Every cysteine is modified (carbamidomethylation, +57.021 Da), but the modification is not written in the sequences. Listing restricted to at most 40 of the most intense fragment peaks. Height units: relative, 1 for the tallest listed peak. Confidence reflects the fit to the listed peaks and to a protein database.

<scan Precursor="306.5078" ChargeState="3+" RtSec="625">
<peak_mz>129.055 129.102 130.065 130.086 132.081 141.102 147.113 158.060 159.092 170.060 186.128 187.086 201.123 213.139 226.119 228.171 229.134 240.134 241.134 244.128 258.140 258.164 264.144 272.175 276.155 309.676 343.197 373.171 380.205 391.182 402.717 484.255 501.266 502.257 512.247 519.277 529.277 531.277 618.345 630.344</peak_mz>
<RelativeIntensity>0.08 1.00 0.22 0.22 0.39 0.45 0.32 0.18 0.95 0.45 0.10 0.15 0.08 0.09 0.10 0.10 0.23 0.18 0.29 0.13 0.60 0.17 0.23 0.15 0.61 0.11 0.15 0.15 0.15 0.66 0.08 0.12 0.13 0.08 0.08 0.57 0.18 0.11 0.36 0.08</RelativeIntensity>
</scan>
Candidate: LWVKDEK - confident
Modifications: none
Formula: C43H68N10O12
Precursor error: -0.3 ppm
Bond coverage: 6 of 6
Species: Mus musculus
Neutral mass: 916.502 Da
Residues whose order the peaks leave open: none
Assignments:
| m/z | ion |
|---|---|
| 129.102 | y1-H2O |
| 130.086 | y1-NH3 |
| 147.113 | y1 |
| 159.092 | imm. W |
| 228.171 | int VK |
| 244.128 | int KD |
| 272.175 | a2 |
| 276.155 | y2 |
| 309.676 | y5++ |
| 343.197 | int VKD |
| 373.171 | y3-H2O |
| 391.182 | y3 |
| 402.717 | y6++ |
| 501.266 | y4-H2O |
| 519.277 | y4 |
| 529.277 | int WVKD |
| 618.345 | y5 |

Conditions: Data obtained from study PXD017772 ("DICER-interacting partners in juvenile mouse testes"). The sample was prepared from Mus musculus. The sample: material: testis lysate; time: 17-18 days postpartum; treatment: anti-DICER immunoprecipitation; extract: immunoprecipitate, on-bead trypsin digest. The peptides come from proteins digested with trypsin. Run on Q Exactive HF-X, fragmented with HCD.